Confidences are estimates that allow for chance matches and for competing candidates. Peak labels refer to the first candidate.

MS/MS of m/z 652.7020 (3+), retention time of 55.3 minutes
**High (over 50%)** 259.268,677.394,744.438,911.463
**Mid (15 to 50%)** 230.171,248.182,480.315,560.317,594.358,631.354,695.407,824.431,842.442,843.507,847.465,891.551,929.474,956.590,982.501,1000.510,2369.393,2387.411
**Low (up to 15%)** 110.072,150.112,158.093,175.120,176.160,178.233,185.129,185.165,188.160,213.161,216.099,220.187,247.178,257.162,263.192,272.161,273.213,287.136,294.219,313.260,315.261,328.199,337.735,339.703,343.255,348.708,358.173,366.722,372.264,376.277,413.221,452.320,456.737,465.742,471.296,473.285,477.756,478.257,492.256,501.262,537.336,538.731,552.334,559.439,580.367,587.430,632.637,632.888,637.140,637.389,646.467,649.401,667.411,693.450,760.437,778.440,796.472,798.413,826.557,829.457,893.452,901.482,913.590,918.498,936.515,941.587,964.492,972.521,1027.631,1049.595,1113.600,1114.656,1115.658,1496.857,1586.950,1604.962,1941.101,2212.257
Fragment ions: 175.12 y1 +R; 473.29 y4 +QAV; 560.32 y5 +S; 631.35 y6 +A; 744.44 y7 +I; 843.51 y8 +V; 956.59 y9 +L; 1027.63 y10 +A; 1114.66 y11 +S; 343.26 b1 +[+229.1629]-L; 480.32 b2 +H; 537.34 b3 +G; 594.36 b4 +G; 695.41 b5 +T; 842.44 b6 +M[+15.9949]; 929.47 b7 +S; 1000.51 b8 +A; 1113.60 b9 +L; 158.09 y1-NH3; 257.16 y2-NH3; 328.20 y3-NH3; 677.39 b5-H2O; 778.44 b6-CH4SO; 824.43 b6-H2O; 911.46 b7-H2O; 936.52 b8-CH4SO; 982.50 b8-H2O; 1049.60 b9-CH4SO; 315.26 a1; 452.32 a2; 667.41 a5; 901.48 a7; 972.52 a8; 185.13 int. AL; 185.17 int. LV-CO; 213.16 int. LV; 216.10 int. SQ; 272.16 int. SAL; 287.14 int. ASQ; 358.17 int. ASQA; 110.07 H immonium; 230.17 cleaved tag
Interpretation: [+229.1629]-LHGGTM[+15.9949]SALVIASQAVR
Certainty: 99%
Molecular formula: C81[13C]4H147N24[15N]O25S
Mass error: +0.8 ppm
Share of listed intensity explained: 63%
Backbone bonds with an ion: 14 of 16
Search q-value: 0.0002
Organism: Bacillus subtilis
Precursor neutral mass: 1955.084 Da

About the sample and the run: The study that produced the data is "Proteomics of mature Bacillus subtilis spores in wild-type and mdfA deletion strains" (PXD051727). The biological material was derived from Bacillus subtilis PY79. Digestion enzyme: trypsin. The instrument used was Orbitrap Fusion.